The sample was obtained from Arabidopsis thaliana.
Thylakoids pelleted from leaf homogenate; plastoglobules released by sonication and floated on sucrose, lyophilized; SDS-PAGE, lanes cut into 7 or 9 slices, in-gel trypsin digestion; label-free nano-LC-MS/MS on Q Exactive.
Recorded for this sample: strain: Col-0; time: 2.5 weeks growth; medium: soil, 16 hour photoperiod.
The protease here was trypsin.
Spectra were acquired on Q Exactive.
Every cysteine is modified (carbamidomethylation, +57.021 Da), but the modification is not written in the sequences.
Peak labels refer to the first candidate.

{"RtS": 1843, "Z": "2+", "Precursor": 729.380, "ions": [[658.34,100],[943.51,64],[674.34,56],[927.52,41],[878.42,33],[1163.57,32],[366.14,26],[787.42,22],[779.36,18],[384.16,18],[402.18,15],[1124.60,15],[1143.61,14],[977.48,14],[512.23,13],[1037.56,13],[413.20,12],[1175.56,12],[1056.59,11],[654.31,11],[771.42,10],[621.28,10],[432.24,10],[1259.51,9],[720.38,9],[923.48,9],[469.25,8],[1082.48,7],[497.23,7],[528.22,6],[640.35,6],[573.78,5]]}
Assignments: 432.24 -> y4 | 674.34 -> y6 | 787.42 -> y7 | 943.51 -> y9 | 1056.59 -> y10 | 1143.61 -> y11 | 497.23 -> b5-H2O | 654.31 -> b7-NH3 | 720.38 -> p-H2O++ | 413.20 -> int IP[Oxidation]EG
Suggested sequence: EGQSIGVIP[Oxidation]EGIDK
Estimated confidence: 40%
Competing matches: none found
Neutral mass: 1456.745 Da